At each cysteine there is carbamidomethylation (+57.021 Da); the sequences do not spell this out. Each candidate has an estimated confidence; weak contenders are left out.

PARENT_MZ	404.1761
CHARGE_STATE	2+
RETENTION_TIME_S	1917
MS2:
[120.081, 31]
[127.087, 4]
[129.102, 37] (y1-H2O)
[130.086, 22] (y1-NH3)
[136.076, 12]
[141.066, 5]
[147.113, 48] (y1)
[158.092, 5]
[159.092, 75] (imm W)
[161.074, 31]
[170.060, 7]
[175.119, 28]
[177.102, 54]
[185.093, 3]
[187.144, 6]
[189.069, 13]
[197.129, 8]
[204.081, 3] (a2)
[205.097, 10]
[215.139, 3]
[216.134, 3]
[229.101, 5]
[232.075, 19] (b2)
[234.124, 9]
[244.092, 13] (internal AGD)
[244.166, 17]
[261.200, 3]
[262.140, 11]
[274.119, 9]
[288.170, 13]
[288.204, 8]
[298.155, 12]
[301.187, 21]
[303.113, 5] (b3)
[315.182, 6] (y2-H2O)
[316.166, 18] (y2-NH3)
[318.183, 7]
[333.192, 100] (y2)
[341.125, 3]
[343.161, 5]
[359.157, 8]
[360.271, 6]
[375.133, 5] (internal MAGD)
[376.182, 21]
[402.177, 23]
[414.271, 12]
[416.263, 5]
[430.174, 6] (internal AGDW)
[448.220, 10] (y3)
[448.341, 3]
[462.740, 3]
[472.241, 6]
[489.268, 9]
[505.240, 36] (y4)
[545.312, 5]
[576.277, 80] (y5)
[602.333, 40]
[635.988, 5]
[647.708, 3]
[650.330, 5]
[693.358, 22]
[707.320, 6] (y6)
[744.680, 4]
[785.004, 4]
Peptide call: [Carbamyl]-GMAGDWK
Match probability: 0.99
Competing matches: nothing close
PTMs: carbamylation on the N-terminus | Chemical formula: C34H50N10O11S | Calculated mass: 806.3381 Da | Share of listed intensity explained: 48% | Precursor neutral mass: 806.338 Da

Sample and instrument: Source species: Homo sapiens. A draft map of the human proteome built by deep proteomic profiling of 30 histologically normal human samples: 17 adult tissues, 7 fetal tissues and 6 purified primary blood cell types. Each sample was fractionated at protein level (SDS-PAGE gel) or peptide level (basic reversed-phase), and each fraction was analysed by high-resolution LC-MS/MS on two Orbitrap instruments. Sample details: clinical group: histologically normal; time: adult; material: monocytes; extract: basic reversed-phase peptide fractionation; method: basic reversed-phase fractionation, LTQ Orbitrap Elite; fraction: 26. Peptides were produced with trypsin as the protease. The technique used to fragment the peptides was HCD.